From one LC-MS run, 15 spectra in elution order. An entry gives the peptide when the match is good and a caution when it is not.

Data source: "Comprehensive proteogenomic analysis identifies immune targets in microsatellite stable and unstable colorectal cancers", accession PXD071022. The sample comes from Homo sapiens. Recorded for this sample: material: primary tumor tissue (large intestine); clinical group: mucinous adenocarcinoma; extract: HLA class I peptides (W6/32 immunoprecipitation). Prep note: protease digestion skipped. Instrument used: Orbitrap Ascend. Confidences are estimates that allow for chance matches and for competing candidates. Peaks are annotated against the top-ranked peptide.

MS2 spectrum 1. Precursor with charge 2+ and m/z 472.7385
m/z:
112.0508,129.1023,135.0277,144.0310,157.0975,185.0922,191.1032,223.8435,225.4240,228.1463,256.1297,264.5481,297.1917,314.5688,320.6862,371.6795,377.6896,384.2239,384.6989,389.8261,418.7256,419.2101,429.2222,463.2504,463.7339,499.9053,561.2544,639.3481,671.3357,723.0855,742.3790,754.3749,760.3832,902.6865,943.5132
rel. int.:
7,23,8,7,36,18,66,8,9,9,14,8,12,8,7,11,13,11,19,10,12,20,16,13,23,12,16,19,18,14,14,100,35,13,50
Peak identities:
y2 +TA: 191.10
y6: 561.25
y8 +AK: 760.38
y9++ +P: 429.22
b2 +SP: 185.09
b3 +A: 256.13
b4 +K: 384.22
b8: 754.37
b8++: 377.69
y7-H2O: 671.34
y8-H2O: 742.38
b9-H2O++: 419.21
a2: 157.10
parent-H2O++: 463.73
internal PAK: 297.19
Suggested sequence: SPAKPSGETA
Confidence: 95%
Other contenders: none found
Precursor error: +1.5 ppm; Share of listed intensity explained: 61%; Precursor neutral mass: 943.462 Da

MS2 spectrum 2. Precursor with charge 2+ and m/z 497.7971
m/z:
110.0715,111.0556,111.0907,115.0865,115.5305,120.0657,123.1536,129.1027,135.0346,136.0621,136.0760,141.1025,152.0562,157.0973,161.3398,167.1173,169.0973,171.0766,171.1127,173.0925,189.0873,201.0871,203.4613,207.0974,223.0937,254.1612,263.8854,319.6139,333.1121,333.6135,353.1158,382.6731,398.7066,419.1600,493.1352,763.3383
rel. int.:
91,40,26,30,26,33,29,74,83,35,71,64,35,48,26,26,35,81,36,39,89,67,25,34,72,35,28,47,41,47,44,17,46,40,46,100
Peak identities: no assignments
Suggested sequence: none found
Precursor neutral mass: 993.580 Da

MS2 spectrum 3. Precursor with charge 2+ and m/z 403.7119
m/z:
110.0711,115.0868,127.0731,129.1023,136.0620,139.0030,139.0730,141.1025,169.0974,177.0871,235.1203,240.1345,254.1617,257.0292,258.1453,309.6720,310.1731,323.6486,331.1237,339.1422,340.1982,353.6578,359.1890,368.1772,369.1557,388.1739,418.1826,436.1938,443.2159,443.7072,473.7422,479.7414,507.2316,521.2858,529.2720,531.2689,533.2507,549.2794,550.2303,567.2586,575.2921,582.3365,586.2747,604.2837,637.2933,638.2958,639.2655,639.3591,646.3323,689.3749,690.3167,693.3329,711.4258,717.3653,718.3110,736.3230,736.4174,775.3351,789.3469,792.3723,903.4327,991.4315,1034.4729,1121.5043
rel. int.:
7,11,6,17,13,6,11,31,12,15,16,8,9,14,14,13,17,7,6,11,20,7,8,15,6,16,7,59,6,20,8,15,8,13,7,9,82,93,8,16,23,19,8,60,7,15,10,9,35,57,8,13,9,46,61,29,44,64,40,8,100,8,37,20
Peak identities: no assignments
Suggested sequence: unknown
Precursor neutral mass: 805.409 Da
Part of the spectrum fits: LPHSGGPAA [z=2] - y3 258.15, b6 549.28, b7 646.33, y8 693.33, b8 717.37

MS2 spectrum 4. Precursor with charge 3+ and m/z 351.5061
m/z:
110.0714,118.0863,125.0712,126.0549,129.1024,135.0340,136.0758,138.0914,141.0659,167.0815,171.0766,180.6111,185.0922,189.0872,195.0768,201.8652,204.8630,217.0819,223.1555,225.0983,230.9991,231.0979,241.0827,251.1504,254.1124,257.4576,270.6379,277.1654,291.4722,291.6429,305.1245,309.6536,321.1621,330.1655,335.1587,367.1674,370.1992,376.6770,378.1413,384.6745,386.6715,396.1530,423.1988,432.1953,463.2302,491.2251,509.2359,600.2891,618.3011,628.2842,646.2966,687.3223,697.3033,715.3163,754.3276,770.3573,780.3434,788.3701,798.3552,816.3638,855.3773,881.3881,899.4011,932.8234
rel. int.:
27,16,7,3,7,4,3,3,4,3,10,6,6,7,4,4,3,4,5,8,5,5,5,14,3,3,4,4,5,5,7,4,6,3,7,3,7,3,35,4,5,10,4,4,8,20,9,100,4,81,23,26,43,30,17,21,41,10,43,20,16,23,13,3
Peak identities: no assignments
Suggested sequence: no reliable match
Precursor neutral mass: 1051.496 Da

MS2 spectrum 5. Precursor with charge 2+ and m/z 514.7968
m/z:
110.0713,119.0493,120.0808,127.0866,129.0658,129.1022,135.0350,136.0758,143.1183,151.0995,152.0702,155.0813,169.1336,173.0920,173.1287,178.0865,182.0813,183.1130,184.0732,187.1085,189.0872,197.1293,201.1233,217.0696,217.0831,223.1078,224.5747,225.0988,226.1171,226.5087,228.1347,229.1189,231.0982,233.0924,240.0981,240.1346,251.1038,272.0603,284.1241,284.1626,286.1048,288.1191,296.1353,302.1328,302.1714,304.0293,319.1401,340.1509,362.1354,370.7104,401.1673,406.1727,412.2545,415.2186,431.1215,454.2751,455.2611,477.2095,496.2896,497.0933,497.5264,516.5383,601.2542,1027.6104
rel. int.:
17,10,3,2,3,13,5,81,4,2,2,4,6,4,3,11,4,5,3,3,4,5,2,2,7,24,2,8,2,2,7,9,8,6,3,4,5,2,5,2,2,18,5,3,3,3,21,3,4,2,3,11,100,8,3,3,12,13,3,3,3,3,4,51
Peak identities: no assignments
Suggested sequence: unassigned
Precursor neutral mass: 1027.579 Da

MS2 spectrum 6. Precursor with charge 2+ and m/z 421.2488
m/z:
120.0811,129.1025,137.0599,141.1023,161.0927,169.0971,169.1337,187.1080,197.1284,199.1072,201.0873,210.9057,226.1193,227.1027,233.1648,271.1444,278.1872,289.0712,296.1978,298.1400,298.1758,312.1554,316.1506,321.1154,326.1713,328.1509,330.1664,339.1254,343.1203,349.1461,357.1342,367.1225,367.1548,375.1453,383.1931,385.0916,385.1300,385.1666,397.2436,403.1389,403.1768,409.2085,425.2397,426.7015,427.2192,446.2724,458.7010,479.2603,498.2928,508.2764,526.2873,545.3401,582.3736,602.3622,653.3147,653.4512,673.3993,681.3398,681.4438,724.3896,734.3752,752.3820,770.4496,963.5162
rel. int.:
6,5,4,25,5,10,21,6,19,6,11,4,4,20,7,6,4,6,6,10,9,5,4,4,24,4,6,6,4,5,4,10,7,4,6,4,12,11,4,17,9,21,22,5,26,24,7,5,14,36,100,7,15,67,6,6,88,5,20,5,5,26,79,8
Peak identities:
y4: 446.27
y5 +V: 545.34
y6 +G: 602.36
y7 +A: 673.40
y8 +P: 770.45
b2 +AP: 169.10
a2: 141.10
internal PAG: 226.12
Suggested sequence: APAGVSLRA
Confidence: 95%
Other contenders: none found
Precursor error: +1.5 ppm; Share of listed intensity explained: 32%; Protein: Angiotensinogen (AGT, P01019); Protein's organism: Homo sapiens; Precursor neutral mass: 840.483 Da

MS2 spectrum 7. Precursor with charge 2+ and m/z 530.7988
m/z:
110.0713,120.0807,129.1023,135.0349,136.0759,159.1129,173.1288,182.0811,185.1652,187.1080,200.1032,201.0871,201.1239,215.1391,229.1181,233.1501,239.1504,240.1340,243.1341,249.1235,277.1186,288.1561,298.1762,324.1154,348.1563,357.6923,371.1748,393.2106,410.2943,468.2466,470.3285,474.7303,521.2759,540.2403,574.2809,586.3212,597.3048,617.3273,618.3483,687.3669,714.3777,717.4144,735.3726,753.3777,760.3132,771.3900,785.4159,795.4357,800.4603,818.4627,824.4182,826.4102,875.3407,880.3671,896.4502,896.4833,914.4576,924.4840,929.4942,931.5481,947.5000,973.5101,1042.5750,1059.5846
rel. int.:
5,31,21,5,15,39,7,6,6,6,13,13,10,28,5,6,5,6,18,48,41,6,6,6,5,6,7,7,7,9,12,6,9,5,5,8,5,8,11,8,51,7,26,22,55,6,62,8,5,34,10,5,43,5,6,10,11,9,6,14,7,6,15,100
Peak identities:
y2 +TI: 233.15
y5 +QKE: 618.35
y6 +V: 717.41
y7 +T: 818.46
y8 +E: 947.50
b2 +IE: 243.13
b8: 929.49
a2: 215.14
Suggested sequence: IETVQKETI
Confidence: 90%
Other contenders: none found
Precursor error: +1.7 ppm; Share of listed intensity explained: 12%; Protein: Pre-mRNA-processing-splicing factor 8 (PRPF8, Q6P2Q9); Protein's organism: Homo sapiens; Precursor neutral mass: 1059.583 Da
Another precursor seems to contribute: FEAPNQEKV [z=2] - b2 277.12, b3 348.16, y5 617.33, y6 714.38, y7 785.42, y8 914.46

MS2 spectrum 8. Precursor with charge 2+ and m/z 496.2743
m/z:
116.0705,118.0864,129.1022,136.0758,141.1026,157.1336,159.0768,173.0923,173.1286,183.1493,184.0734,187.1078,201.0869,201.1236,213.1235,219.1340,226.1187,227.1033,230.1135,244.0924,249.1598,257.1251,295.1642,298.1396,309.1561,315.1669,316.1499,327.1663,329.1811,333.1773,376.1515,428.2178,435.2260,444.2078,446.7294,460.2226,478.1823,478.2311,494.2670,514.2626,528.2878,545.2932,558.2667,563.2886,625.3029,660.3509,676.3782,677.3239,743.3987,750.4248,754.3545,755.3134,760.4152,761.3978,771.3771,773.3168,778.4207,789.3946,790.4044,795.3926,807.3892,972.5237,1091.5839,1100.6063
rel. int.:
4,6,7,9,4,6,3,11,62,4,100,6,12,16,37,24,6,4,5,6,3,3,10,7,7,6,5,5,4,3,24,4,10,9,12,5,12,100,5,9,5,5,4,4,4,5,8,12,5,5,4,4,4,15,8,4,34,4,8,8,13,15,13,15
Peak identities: no assignments
Suggested sequence: unknown
Precursor neutral mass: 990.534 Da

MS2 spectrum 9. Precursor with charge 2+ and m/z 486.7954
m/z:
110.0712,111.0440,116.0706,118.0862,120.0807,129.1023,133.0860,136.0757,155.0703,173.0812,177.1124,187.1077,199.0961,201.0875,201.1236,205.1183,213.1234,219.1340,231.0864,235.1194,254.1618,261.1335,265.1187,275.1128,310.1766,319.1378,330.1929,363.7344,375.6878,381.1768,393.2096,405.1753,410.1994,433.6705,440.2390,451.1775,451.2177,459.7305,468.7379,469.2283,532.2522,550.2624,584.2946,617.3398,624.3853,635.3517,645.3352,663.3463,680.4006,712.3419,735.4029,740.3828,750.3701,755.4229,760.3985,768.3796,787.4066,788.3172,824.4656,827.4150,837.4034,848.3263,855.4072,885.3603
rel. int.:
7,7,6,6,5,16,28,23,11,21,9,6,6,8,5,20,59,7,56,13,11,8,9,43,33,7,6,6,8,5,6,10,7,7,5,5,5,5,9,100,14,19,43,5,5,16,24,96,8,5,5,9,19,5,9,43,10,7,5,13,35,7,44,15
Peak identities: no assignments
Suggested sequence: none found
Precursor neutral mass: 971.576 Da

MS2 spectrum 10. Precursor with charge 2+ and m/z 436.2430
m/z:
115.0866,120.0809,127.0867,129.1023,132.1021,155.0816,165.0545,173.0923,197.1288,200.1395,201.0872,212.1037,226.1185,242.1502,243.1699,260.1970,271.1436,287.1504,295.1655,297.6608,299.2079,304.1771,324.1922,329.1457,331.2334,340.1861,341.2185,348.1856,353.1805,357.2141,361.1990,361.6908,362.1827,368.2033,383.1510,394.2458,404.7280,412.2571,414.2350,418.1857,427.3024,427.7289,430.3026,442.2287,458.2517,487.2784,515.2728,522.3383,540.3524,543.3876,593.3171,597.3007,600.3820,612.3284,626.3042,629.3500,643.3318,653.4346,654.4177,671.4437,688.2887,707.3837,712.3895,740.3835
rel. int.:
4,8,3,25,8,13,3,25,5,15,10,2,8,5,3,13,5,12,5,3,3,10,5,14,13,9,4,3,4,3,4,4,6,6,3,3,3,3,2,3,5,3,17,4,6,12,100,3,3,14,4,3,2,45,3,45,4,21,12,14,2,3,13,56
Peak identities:
y1 +L: 132.10
y3 +PQ: 357.21
y4 +G: 414.24
b2 +FR: 304.18
b3 +G: 361.20
b4 +P: 458.25
b5 +G: 515.27
b6 +P: 612.33
b7 +Q: 740.38
y2-H2O: 242.15
y3-NH3: 340.19
y7-NH3: 707.38
b2-NH3: 287.15
b6-H2O++: 297.66
b7-H2O++: 361.69
b7-NH3++: 362.18
a5: 487.28
a7: 712.39
parent-NH3++: 427.73
internal GP-CO: 127.09
internal GP: 155.08
internal GPG: 212.10
internal PQ: 226.12
internal RGPG: 368.20
immonium F: 120.08
Suggested sequence: FRGPGPQL
Confidence: 95%
Other contenders: none found
Precursor error: +0.3 ppm; Share of listed intensity explained: 51%; Protein: Chromogranin-A (CHGA, P10645); Protein's organism: Homo sapiens; Precursor neutral mass: 870.471 Da
Another precursor seems to contribute: AEQIVAKI [z=2] - b2 201.09, y2 260.20, b3 329.15, y3 331.23, y4 430.30, b4 442.23, y5 543.39, y6 671.44

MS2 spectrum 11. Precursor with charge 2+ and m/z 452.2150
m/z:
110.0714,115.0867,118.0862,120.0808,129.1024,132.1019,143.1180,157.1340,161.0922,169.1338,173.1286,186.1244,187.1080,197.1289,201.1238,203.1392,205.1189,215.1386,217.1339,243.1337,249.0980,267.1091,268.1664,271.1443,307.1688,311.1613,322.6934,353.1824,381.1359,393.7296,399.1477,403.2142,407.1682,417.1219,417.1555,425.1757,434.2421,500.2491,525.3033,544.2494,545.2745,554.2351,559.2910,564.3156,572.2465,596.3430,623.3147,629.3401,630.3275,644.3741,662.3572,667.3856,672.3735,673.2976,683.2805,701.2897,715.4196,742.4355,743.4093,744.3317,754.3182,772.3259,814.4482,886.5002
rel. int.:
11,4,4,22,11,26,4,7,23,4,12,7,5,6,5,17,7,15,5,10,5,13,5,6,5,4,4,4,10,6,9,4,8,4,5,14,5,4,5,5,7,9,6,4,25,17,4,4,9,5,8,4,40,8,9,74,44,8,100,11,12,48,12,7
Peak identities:
y1 +I: 132.10
y2 +A: 203.14
b2 +HE: 267.11
b4 +GT: 425.18
b5 +F: 572.25
b6 +E: 701.29
b7 +A: 772.33
b2-H2O: 249.10
b4-H2O: 407.17
b5-H2O: 554.24
b6-H2O: 683.28
b7-H2O: 754.32
a5: 544.25
a6: 673.30
a7: 744.33
immonium H: 110.07
immonium F: 120.08
Suggested sequence: HEGTFEAI
Confidence: 95%
Other contenders: none found
Precursor error: +2.3 ppm; Share of listed intensity explained: 40%; Protein: Collagen alpha-2(VI) chain (COL6A2, P12110); Protein's organism: Homo sapiens; Precursor neutral mass: 902.415 Da
Another precursor seems to contribute: FPKADLAAA [z=2] - y2 161.09, b5 559.29, b6 672.37, b7 743.41, b8 814.45

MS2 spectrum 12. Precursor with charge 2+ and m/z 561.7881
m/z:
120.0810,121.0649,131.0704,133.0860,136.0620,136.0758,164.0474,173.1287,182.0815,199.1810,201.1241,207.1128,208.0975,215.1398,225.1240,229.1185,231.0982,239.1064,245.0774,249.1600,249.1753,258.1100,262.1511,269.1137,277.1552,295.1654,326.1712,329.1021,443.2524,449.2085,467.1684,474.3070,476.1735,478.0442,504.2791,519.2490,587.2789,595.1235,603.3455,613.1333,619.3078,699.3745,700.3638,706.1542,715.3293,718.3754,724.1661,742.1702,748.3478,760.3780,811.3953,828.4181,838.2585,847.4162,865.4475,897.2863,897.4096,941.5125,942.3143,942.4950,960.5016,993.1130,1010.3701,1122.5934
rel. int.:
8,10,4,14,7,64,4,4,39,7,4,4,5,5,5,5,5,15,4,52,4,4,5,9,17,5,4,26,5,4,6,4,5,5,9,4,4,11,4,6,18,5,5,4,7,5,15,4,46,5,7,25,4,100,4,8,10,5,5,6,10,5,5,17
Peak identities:
y1 +Y: 182.08
y2 +L: 295.17
b2 +LT: 215.14
b5 +EQD: 587.28
b6 +L: 700.36
b7 +Q: 828.42
b8 +L: 941.51
y2-H2O: 277.16
b3-H2O: 326.17
b7-NH3: 811.40
immonium Y: 136.08
Suggested sequence: LTEQDLQLY
Confidence: 70%
Other contenders: none found
Precursor neutral mass: 1121.562 Da

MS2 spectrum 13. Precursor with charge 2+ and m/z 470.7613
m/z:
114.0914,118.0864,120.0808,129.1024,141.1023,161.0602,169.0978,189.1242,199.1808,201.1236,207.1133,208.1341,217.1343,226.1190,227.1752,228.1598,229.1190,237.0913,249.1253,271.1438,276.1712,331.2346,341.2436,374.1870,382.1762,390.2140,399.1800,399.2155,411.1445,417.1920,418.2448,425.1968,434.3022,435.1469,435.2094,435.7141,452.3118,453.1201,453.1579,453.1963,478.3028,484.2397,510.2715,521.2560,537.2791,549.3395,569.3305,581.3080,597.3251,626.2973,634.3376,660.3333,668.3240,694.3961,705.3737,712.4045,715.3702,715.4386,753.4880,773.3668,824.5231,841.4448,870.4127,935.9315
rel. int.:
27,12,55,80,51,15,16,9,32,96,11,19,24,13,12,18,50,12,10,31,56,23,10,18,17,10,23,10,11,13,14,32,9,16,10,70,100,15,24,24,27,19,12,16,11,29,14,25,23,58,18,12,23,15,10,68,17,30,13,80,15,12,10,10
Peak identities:
y3 +KAI: 331.23
y4 +F: 478.30
y5 +A: 549.34
y6 +Y: 712.40
y7 +E: 841.44
b2 +VE: 229.12
y1-H2O: 114.09
a2: 201.12
internal YAF: 382.18
internal AFKA: 418.24
internal YAFK: 510.27
immonium F: 120.08
Suggested sequence: VEYAFKAI
Confidence: 95%
Other contenders: none found
Precursor error: +1.6 ppm; Share of listed intensity explained: 26%; Protein: Proteasome subunit alpha type-6 (PSMA6, P60900); Protein's organism: Homo sapiens; Precursor neutral mass: 939.508 Da

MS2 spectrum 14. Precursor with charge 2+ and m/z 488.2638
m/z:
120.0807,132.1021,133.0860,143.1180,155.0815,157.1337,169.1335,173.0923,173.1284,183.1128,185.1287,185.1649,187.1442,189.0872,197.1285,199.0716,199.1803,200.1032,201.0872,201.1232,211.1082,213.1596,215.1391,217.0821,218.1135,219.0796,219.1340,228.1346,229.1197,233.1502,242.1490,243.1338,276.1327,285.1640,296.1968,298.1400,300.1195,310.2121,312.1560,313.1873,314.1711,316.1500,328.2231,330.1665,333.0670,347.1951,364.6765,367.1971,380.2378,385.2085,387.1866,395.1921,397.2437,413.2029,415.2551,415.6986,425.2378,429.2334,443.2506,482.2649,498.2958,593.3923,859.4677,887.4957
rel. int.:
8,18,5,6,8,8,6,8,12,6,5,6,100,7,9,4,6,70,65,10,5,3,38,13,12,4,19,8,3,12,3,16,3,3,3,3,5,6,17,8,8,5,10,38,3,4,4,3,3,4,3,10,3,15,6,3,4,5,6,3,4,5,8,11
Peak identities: no assignments
Suggested sequence: none found
Precursor neutral mass: 974.513 Da

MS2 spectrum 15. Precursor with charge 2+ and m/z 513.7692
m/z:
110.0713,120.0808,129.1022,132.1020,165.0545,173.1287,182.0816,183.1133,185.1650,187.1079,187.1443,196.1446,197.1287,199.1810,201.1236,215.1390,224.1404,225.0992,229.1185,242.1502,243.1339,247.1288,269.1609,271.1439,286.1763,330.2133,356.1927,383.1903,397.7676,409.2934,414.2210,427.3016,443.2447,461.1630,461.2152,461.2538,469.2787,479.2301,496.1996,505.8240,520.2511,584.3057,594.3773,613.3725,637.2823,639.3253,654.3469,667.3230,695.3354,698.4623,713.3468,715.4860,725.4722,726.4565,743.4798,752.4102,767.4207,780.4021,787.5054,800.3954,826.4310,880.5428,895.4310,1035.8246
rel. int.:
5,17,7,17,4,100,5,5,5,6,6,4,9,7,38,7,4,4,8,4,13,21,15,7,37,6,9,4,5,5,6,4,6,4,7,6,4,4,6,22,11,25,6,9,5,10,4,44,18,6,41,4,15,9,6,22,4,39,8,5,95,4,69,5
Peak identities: no assignments
Suggested sequence: no reliable match
Precursor neutral mass: 1025.524 Da